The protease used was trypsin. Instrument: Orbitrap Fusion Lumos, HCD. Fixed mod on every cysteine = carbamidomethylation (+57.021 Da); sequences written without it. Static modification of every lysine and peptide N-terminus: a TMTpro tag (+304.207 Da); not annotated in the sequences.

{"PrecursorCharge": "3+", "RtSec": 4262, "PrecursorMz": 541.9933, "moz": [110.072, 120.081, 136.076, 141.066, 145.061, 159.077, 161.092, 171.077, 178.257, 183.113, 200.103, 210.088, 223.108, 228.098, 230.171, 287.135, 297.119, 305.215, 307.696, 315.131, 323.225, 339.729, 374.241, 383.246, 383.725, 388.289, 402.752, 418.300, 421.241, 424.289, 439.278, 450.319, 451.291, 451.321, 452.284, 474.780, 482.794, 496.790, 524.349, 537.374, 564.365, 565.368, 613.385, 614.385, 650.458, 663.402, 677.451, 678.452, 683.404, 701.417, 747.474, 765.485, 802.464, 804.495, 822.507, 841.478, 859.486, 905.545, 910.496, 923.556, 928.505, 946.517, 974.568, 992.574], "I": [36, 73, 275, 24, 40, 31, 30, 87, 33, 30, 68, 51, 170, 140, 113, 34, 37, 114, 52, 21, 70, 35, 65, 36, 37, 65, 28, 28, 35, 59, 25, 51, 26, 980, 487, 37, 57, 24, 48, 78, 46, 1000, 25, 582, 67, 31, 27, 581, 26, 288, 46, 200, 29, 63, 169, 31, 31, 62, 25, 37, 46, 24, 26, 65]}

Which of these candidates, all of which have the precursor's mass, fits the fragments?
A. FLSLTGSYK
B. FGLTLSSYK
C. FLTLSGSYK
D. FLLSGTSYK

Answer: D
Tally of matched b and y ions: 9 for A, 6 for B, 7 for C and 13 for D.

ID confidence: very strong
Matched peaks: 120.081 [F immonium], 136.076 [Y immonium], 141.066 [internal GT-18], 145.061 [internal SG], 159.077 [internal GT], 305.215 [cleaved tag], 307.696 [y2^2+], 421.241 [y5-18^2+], 424.289 [a1], 451.321 [y1], 452.284 [b1], 537.374 [a2], 565.368 [b2], 614.385 [y2], 650.458 [a3], 678.452 [b3], 683.404 [y3-18], 701.417 [y3], 747.474 [b4-18], 765.485 [b4], 802.464 [y4], 804.495 [b5-18], 822.507 [b5], 841.478 [y5-18], 859.486 [y5], 905.545 [b6-18], 923.556 [b6], 928.505 [y6-18], 946.517 [y6], 992.574 [b7-18]